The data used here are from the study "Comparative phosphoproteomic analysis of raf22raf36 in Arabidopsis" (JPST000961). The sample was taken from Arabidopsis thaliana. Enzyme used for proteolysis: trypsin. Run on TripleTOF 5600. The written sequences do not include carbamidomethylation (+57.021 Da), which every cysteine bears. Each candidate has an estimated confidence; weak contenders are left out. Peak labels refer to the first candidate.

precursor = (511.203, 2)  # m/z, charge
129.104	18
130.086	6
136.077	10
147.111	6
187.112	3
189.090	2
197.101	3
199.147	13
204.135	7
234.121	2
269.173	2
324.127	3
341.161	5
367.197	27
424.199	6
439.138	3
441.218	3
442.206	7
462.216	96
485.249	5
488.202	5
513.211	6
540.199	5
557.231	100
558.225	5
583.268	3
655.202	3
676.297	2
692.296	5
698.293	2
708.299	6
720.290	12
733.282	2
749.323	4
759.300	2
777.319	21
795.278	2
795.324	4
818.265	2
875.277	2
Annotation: 130.086 y1-NH3 | 136.077 immonium Y | 147.111 y1 | 204.135 y2 | 341.161 b3-H3PO4 | 367.197 y3 | 439.138 b3 | 442.206 b4-H3PO4 | 462.216 prec-H3PO4++ | 557.231 b5-H3PO4 | 583.268 y5 | 655.202 b5 | 698.293 y6 | 720.290 b6-H3PO4 | 777.319 b7-H3PO4 | 818.265 b6 | 875.277 b7
ID: S[Phospho]RDTDYGK [very strong]
Modifications: phosphorylation on S1
Calculated monoisotopic mass: 1020.3914 Da
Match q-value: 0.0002
Precursor neutral mass: 1020.391 Da
Residues whose order the peaks leave open: S1-R2, T4-D5